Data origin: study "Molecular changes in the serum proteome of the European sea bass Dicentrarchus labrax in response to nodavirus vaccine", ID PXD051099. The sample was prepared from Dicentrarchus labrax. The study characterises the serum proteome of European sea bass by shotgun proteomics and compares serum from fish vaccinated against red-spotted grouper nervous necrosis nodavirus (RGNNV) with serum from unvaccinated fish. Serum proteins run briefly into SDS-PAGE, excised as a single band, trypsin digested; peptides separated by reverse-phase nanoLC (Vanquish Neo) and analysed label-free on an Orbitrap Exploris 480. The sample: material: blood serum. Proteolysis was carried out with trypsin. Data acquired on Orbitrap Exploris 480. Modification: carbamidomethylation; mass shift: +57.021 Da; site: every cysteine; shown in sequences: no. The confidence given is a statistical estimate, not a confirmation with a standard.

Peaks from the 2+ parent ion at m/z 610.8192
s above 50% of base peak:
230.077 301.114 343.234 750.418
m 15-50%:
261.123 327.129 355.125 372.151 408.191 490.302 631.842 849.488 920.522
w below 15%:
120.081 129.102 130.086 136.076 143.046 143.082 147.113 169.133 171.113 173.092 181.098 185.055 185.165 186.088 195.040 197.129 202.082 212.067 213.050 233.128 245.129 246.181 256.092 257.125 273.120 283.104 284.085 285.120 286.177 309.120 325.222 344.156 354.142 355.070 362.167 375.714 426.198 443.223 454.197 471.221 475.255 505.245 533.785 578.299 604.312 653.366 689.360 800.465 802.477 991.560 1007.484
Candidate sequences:
  DNAAVPYFPVK	99%
Monoisotopic mass: 1219.6237 Da
Share of listed intensity explained: 85%
Cleavages seen: 9 of 10
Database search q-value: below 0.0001
Source protein: Vitellogenin domain-containing protein (pum2, A0A8C4GUN7)
Position in protein: 938-948
Taxon: Dicentrarchus labrax
Observed mass: 1219.624 Da
Residues the ladder does not order: D1-N2
Fragment annotation: y_1 (147.113), y_2 (246.181), y_3 (343.234), y_4 (490.302), y_5 (653.366), y_6 (750.418), y_6++ (375.714), y_7 (849.488), y_8 (920.522), y_9 (991.560), b_2 (230.077), b_3 (301.114), b_4 (372.151), b_5 (471.221), y_1-H2O (129.102), y_1-NH3 (130.086), y_3-H2O (325.222), b_2-H2O (212.067), b_2-NH3 (213.050), b_3-H2O (283.104), b_3-NH3 (284.085), b_4-H2O (354.142), b_4-NH3 (355.125), b_5-NH3 (454.197), a_2 (202.082), a_3 (273.120), a_4 (344.156), a_5 (443.223), int(AA) (143.082), int(VP-CO) (169.133), int(AV) (171.113), int(NA) (186.088), int(VP) (197.129), int(PY-CO) (233.128), int(FP) (245.129), int(NAA) (257.125), int(PY) (261.123), int(PYF) (408.191), int(PYFP) (505.245), int(PYFPV) (604.312), Imm-F (120.081), Imm-Y (136.076)